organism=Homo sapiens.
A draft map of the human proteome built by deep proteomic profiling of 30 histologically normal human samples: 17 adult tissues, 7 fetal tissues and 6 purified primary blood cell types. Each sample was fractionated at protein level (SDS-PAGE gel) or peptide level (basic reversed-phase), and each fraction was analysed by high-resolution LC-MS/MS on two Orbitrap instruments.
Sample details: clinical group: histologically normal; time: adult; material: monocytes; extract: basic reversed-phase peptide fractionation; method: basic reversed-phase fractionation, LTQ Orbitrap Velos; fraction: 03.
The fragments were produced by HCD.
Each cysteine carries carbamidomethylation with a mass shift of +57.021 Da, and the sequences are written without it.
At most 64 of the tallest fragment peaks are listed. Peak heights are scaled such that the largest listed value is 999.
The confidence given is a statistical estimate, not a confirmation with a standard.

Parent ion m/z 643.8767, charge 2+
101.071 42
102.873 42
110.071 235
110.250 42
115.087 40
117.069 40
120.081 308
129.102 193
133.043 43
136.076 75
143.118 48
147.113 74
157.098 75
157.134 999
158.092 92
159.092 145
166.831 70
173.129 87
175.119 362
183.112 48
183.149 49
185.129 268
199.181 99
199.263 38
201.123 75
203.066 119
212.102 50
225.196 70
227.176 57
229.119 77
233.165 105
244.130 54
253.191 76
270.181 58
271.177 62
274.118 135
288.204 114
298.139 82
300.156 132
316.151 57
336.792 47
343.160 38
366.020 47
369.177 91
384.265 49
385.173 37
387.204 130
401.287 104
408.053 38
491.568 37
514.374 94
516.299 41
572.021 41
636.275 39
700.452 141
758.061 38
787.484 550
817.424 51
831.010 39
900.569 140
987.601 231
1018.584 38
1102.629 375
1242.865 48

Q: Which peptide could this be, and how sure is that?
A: ALDSLSWLLLR
How sure: 99%
Alternative assignments: n/a

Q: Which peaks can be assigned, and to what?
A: 157.13 a2 | 787.48 y6 | 1102.63 y9 | 175.12 y1 | 185.13 b2 | 987.60 y8 | 159.09 immonium W | 700.45 y5 | 900.57 y7 | 274.12 int SW | 300.16 b3 | 387.20 int LSW | 203.07 int DS | 288.20 y2 | 401.29 y3 | 199.18 int LL-CO | 514.37 y4 | 158.09 y1-NH3 | 369.18 b4-H2O | 173.13 int SL-CO | 298.14 int LDS-H2O | 229.12 int LD | 201.12 int SL | 271.18 y2-NH3 | 316.15 int LDS | 227.18 int LL | 384.27 y3-NH3 | 183.11 int SL-H2O

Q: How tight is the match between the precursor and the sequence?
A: Theoretical m/z 643.8770; mass error -0.4 ppm.

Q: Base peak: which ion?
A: m/z 157.134 is due to a2, that is, the first 2 residues (AL), charge 1+, minus CO.

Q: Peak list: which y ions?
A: y1, y2, y3, y4, y5, y6, y7, y8 and y9.